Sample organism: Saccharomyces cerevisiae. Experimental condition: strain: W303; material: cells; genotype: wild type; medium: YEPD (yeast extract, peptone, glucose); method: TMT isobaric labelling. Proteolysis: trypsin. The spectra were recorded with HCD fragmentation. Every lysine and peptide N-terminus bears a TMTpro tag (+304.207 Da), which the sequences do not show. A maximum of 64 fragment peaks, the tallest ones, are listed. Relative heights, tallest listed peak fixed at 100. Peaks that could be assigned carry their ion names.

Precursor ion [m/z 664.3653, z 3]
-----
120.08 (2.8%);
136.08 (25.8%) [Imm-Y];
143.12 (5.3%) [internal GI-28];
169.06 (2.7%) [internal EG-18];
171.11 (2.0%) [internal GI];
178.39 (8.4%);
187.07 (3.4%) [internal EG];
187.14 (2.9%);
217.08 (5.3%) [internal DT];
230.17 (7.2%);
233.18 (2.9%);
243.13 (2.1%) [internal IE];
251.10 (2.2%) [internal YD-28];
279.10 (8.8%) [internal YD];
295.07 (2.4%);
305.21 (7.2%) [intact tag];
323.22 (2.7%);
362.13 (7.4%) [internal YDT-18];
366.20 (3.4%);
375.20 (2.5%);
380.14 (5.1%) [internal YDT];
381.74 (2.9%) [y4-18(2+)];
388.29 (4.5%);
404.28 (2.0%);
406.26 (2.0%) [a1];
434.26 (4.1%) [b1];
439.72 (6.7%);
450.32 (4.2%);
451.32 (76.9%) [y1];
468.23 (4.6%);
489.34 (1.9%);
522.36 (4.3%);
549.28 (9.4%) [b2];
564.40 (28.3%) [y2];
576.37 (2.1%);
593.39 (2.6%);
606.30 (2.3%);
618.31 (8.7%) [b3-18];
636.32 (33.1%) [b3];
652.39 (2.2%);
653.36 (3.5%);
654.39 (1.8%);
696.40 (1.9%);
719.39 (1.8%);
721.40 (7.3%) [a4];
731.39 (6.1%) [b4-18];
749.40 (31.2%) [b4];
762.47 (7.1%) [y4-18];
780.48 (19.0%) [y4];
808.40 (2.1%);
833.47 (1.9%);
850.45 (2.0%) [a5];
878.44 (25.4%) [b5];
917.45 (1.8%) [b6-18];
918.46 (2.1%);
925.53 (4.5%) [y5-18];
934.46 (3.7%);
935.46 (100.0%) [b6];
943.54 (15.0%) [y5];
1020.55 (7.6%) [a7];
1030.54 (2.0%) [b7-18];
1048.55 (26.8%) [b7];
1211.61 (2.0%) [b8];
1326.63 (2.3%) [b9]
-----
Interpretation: EDSIEGIYDTLK
How sure: 0.99
Mods: only the fixed ones; Elemental formula: C76[13C]14H145N15[15N]4O30; Monoisotopic mass: 1990.0756 Da; Error: -0.8 ppm; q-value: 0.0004; Observed mass: 1990.074 Da; Order taken from the database: none